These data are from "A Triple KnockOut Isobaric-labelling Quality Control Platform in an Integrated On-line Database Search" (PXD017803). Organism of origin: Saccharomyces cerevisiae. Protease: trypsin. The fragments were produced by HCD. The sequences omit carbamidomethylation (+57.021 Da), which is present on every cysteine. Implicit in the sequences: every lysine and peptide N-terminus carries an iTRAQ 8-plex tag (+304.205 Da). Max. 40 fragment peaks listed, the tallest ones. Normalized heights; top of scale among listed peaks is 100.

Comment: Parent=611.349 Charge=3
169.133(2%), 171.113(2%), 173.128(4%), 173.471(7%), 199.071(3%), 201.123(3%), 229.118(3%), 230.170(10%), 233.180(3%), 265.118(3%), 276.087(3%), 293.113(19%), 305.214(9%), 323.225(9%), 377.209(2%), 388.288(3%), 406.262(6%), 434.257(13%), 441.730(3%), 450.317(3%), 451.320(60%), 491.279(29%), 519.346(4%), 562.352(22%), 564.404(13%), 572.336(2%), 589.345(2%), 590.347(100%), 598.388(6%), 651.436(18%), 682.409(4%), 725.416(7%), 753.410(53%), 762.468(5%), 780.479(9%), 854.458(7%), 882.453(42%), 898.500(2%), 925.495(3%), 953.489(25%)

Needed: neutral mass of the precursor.
1831.025 Da, i.e. (m/z − 1.00728) × 3.

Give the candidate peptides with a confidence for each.
EGVYEAVESLK
How sure: 99%

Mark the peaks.
internal AV at 171.11, internal SL-CO at 173.13, internal SL at 201.12, internal VE at 229.12, internal YE-CO at 265.12, internal YE at 293.11, cleaved tag at 305.21, a1 at 406.26, b1 at 434.26, y1 at 451.32, b2 at 491.28, a3 at 562.35, y2 at 564.40, b3-H2O at 572.34, b3 at 590.35, y3 at 651.44, a4 at 725.42, b4 at 753.41, y4-H2O at 762.47, y4 at 780.48, a5 at 854.46, b5 at 882.45, a6 at 925.50, b6 at 953.49

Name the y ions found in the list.
y1, y2, y3 and y4.